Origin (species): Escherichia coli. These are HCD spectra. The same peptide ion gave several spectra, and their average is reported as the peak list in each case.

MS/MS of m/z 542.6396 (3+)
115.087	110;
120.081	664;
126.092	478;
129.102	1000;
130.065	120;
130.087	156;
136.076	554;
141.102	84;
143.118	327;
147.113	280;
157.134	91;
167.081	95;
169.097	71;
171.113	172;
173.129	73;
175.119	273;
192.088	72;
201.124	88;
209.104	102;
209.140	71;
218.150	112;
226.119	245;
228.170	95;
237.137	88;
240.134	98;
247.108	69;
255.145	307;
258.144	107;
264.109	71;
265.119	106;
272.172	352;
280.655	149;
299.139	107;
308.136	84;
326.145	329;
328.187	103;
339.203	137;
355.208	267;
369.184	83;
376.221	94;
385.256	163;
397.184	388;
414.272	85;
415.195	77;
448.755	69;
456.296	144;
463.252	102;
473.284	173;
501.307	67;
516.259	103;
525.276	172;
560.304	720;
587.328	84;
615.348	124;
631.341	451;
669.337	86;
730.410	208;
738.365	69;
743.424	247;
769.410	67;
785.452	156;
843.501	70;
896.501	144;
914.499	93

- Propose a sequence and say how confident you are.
  KVPQLC[Carbamidomethyl]K[Acetyl]VAPSTQK
Posterior probability: 0.90

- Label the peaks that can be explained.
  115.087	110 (none);
120.081	664 (none);
126.092	478 (imm(K(ac)-NH3));
129.102	1000 (y1-H2O);
130.065	120 (none);
130.087	156 (y1-NH3);
136.076	554 (none);
141.102	84 (none);
143.118	327 (imm(K(ac)));
147.113	280 (y1);
157.134	91 (none);
167.081	95 (none);
169.097	71 (none);
171.113	172 (none);
173.129	73 (none);
175.119	273 (none);
192.088	72 (none);
201.124	88 (none);
209.104	102 (none);
209.140	71 (none);
218.150	112 (none);
226.119	245 (none);
228.170	95 (b2);
237.137	88 (none);
240.134	98 (none);
247.108	69 (none);
255.145	307 (none);
258.144	107 (y2-NH3);
264.109	71 (none);
265.119	106 (none);
272.172	352 (none);
280.655	149 (y5^2);
299.139	107 (none);
308.136	84 (none);
326.145	329 (none);
328.187	103 (none);
339.203	137 (internal PQL);
355.208	267 (none);
369.184	83 (none);
376.221	94 (y3);
385.256	163 (none);
397.184	388 (none);
414.272	85 (none);
415.195	77 (none);
448.755	69 (b7^2);
456.296	144 (none);
463.252	102 (y4);
473.284	173 (none);
501.307	67 (none);
516.259	103 (none);
525.276	172 (none);
560.304	720 (y5);
587.328	84 (none);
615.348	124 (none);
631.341	451 (y6);
669.337	86 (internal PQLC[Carbamidomethyl]K[Acetyl]);
730.410	208 (y7);
738.365	69 (none);
743.424	247 (none);
769.410	67 (none);
785.452	156 (none);
843.501	70 (none);
896.501	144 (b7);
914.499	93 (none)

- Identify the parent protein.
  Dihydroxy-acid dehydratase (ilvD, P05791), residues 307 to 320.

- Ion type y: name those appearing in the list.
  y1, y3, y4, y5, y6 and y7.